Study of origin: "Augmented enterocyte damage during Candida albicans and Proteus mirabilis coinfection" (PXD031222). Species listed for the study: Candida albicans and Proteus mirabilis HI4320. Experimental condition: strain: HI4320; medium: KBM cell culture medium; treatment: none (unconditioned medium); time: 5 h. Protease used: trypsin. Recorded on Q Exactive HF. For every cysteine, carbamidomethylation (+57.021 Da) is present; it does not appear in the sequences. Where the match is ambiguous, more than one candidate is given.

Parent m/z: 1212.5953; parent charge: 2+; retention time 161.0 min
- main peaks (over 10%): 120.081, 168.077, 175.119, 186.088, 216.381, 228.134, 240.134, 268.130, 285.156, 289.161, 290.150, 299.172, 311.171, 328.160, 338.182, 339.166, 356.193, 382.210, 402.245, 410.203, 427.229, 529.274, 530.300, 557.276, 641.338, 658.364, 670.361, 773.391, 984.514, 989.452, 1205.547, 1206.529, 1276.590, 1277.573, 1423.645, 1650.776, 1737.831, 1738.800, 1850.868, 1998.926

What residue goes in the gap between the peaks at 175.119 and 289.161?
Gap: 114.042 | Match: asparagine (N) | Residue mass: 114.043

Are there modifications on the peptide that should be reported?
No, none to report.

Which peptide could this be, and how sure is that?
QGVAAFISNIFASESEDQQINR
Match confidence: 99%

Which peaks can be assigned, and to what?
120.081 imm F; 168.077 b2-H2O; 175.119 y1; 186.088 b2; 228.134 int NI; 268.130 b3-NH3; 285.156 b3; 289.161 y2; 290.150 int AAF; 299.172 int GVAA; 338.182 b4-H2O; 339.166 b4-NH3; 356.193 b4; 402.245 y3; 410.203 b5-NH3; 427.229 b5; 530.300 y4; 557.276 b6-NH3; 641.338 y5-NH3; 658.364 y5; 670.361 b7-NH3; 773.391 y6; 984.514 b10-NH3; 989.452 y8; 1205.547 y10; 1276.590 y11; 1423.645 y12; 1650.776 y14; 1850.868 y16

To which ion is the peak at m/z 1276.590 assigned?
The m/z 1276.590 peak is y11, meaning the last 11 residues (ASESEDQQINR), charge 1+.

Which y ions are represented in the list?
y1, y2, y3, y4, y5, y6, y8, y10, y11, y12, y14 and y16.

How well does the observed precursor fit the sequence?
A theoretical m/z of 1212.5931 puts the error at +1.8 ppm.